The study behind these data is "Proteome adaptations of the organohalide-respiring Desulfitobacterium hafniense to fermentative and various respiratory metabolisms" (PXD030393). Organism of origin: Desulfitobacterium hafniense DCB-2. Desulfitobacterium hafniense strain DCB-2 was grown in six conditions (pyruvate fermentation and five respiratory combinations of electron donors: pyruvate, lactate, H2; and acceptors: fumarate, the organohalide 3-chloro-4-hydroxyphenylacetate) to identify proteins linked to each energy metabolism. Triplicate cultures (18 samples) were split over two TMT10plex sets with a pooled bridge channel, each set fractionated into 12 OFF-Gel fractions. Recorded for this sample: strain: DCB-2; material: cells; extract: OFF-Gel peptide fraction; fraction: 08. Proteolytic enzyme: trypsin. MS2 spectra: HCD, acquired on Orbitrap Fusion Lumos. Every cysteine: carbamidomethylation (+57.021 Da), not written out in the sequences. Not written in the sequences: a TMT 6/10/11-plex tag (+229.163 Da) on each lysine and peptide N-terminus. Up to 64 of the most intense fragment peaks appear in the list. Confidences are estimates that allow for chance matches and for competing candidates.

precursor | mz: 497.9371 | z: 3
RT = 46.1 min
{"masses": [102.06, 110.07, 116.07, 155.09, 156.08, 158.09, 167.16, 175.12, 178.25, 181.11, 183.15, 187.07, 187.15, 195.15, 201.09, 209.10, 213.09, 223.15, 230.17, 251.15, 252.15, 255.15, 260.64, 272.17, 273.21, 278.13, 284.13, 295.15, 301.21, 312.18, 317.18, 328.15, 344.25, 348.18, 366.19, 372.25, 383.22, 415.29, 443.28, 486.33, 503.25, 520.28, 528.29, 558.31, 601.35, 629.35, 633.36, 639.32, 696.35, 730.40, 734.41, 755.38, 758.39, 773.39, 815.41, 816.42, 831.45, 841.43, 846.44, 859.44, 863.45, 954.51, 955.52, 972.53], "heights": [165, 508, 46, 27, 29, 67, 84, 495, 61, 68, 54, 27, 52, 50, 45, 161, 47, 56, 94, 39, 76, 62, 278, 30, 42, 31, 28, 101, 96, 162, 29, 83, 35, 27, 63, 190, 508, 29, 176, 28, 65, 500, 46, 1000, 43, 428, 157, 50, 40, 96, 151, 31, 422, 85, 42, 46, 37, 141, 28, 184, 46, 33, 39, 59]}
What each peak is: 175.12: y1 +R | 312.18: y2 +H | 383.22: y3 +A | 520.28: y4 +H | 260.64: y4(2+) | 633.36: y5 +L | 317.18: y5(2+) | 734.41: y6 +T | 863.45: y7 +E | 301.21: b1 +A | 372.25: b2 +A | 443.28: b3 +A | 558.31: b4 +D | 629.35: b5 +A | 758.39: b6 +E | 859.44: b7 +T | 972.53: b8 +L | 158.09: y1-NH3 | 295.15: y2-NH3 | 366.19: y3-NH3 | 503.25: y4-NH3 | 841.43: b7-H2O | 954.51: b8-H2O | 273.21: a1 | 344.25: a2 | 415.29: a3 | 601.35: a5 | 730.40: a6 | 831.45: a7 | 181.11: internal HA-CO | 187.07: internal AD | 201.09: internal AE | 209.10: internal HA | 251.15: internal LH | 102.06: E immonium | 110.07: H immonium | 230.17: intact tag | 955.52: b8-H2O iso1
Candidate: AAADAETLHAHR
Certainty: 99%
Mods: only the fixed ones | Chemical formula: C60[13C]4H103N20[15N]O20 | Calculated mass: 1490.7793 Da | Error: +6.8 ppm | Share of listed intensity explained: 85% | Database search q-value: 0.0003 | Measured neutral mass: 1490.789 Da | Termini: one end was not made by the enzyme | Residues whose order the peaks leave open: none